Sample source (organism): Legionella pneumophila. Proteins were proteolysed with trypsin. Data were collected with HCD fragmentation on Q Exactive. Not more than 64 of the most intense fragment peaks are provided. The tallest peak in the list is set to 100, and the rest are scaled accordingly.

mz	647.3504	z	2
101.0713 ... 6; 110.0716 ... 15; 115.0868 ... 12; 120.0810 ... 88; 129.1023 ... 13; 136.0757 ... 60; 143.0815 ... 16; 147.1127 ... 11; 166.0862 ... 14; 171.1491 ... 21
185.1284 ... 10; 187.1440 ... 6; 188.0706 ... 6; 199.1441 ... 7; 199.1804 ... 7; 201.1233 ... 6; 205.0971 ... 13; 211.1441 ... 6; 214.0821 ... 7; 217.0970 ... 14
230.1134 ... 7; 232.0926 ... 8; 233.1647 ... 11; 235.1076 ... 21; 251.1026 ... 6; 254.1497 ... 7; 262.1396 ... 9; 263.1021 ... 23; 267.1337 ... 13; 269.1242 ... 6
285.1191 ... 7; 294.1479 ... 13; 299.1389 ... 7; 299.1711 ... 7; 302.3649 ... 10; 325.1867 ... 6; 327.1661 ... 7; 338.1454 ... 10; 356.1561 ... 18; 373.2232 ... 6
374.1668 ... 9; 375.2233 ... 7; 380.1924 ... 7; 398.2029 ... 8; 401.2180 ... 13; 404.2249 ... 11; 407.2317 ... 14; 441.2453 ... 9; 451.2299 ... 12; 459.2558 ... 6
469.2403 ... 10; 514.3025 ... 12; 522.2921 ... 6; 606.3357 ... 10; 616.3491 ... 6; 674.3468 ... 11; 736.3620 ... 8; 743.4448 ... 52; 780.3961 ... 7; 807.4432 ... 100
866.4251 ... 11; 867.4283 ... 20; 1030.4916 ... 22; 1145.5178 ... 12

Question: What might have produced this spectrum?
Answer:
#1 AASGSIPGFVIM[Oxidation]K - 99%

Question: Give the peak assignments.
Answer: y1 = 147.11, y2 = 294.15, y3 = 407.23, y7 = 807.44, y7++ = 404.22, b2 = 143.08, b3 = 230.11, b5 = 374.17, y1-H2O = 129.10, y7-CH4SO = 743.44, b4-H2O = 269.12, b5-H2O = 356.16, b6-H2O = 469.24, a2 = 115.09, int SGS-H2O = 214.08, int SGS = 232.09, int PGFV = 401.22, int PGFVI = 514.30, imm(F) = 120.08